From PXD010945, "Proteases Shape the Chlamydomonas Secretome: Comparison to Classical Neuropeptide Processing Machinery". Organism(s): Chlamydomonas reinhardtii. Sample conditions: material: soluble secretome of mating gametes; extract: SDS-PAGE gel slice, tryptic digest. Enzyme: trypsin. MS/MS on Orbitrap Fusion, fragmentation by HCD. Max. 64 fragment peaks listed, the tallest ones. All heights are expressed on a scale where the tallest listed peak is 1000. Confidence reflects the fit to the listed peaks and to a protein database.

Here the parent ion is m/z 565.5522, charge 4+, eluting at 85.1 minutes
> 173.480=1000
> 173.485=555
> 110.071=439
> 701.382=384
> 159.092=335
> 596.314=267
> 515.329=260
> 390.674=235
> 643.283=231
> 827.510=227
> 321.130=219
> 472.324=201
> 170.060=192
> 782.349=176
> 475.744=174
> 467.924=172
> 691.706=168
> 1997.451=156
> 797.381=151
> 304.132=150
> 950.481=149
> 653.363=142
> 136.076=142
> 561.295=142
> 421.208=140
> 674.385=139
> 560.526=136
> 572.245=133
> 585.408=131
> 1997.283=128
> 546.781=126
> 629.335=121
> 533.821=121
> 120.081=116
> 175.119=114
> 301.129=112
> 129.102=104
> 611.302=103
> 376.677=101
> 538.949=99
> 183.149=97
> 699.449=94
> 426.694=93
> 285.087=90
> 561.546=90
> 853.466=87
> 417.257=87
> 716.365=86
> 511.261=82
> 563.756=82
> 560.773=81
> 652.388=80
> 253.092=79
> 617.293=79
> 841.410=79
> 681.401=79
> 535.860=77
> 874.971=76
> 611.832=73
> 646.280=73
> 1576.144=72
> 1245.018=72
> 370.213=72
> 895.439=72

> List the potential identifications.
WDVSKLEPLVAAPHSPDNRK (99%)

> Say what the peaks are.
imm H 110.071
y1-H2O 129.102
imm W 159.092
y3 417.257
b7-NH3++ 421.208
y13+++ 467.924
y8++ 475.744
y9++ 511.261
y10++ 546.781
precursor-NH3++++ 561.295
precursor-NH3++++ isotope 561.546
y11++ 596.314
y5 629.335
y18+++ 653.363
y19+++ 691.706
y13++ 701.382
y6 716.365
b7-NH3 841.410
y8 950.481
Apparently also in the isolation window: HYNIDHAYEFINSHGLAVR/4 at m/z 564.78, with y1 175.119, b2 301.129, y5 515.329, b5 643.283, y6 652.388, y8 853.466